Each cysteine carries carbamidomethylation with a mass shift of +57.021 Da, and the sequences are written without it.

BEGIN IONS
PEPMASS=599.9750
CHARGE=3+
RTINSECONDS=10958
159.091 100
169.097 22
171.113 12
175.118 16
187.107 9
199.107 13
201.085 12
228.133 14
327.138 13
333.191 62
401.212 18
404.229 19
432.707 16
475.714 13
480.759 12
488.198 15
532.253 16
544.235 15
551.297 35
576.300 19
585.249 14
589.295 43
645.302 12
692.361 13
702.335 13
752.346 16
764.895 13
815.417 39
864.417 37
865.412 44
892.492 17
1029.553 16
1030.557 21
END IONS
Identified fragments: y2 +WK 333.191, y3 +A 404.229, y4 +F 551.297, y7 +DLI 892.492, y8 +H 1029.553, y12++ 764.895, y13++ +T 815.417, y14+++ +P 576.300, b2 +AP 169.097, b7-NH3 752.346, int PT-CO 171.113, int PT 199.107, int TEQE 488.198, int PTEQE 585.249, Imm-W 159.091
Top hit: APTEQEIHDLIFAWK
Confidence: 99%
Close rivals: none in contention
Modifications: none
Chemical formula: C84H124N20O24
Calculated mass: 1796.9097 Da
Mass error: -3.6 ppm
Bonds covered: 8 of 14
Taxon: Pseudomonas aeruginosa
Observed mass: 1796.903 Da

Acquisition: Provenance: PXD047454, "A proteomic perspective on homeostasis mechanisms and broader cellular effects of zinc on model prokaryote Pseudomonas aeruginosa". The sample was taken from Pseudomonas aeruginosa PAO1. Cell pellets lysed in HEPES/SDS, benzonase, DTT/iodoacetamide, magnetic bead (SP3-like) clean-up, trypsin digestion; C18 nanoLC 240-min gradient on Q Exactive, DDA top10 and DIA 24 m/z windows. Recorded for this sample: material: cells; medium: M9 minimal medium; time: 16 h (mid-log phase). Digestion was done with trypsin. The mass spectrometer used for acquisition was Q Exactive.